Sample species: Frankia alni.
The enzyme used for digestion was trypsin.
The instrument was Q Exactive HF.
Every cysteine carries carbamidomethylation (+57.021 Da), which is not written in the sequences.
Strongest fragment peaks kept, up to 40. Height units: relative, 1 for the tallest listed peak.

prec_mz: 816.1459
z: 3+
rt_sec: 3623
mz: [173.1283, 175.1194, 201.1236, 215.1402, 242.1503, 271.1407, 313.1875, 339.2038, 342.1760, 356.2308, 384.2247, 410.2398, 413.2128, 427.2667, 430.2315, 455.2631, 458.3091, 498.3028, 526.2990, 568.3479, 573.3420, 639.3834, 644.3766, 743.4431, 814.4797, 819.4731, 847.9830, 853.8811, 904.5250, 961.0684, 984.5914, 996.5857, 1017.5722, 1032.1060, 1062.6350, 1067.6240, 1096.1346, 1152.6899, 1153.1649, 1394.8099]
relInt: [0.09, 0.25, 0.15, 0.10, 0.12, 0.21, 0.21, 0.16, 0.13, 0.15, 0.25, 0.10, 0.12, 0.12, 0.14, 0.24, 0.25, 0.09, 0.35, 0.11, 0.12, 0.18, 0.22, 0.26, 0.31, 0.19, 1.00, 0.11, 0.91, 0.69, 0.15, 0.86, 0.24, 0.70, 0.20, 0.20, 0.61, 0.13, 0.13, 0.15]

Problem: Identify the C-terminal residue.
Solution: The residue is arginine (R).

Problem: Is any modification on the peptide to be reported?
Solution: No, none to report.

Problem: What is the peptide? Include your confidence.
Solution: AALGAAAILGSRPELAGLAVADVLAR (99%)

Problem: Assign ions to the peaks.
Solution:
y1	175.1194
int ALG	242.1503
int GAAA	271.1407
b4	313.1875
a5	356.2308
b5	384.2247
a6	427.2667
b6	455.2631
y4	458.3091
a7	498.3028
b7	526.2990
y5	573.3420
b8	639.3834
y6	644.3766
y7	743.4431
y8	814.4797
y16++	819.4731
y17++	847.9830
y18++	904.5250
y19++	961.0684
y10	984.5914
y20++	996.5857
y21++	1032.1060
y22++	1067.6240
y23++	1096.1346
y14	1394.8099

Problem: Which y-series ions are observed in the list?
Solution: y1, y4, y5, y6, y7, y8, y10, y14, y16, y17, y18, y19, y20, y21, y22 and y23.

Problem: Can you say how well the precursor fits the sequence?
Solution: The calculated m/z equals 816.1429; accordingly, the error equals +3.7 ppm.

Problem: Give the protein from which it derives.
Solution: Multifunctional fusion protein (glyQS, Q0RP65), residues 791 to 816.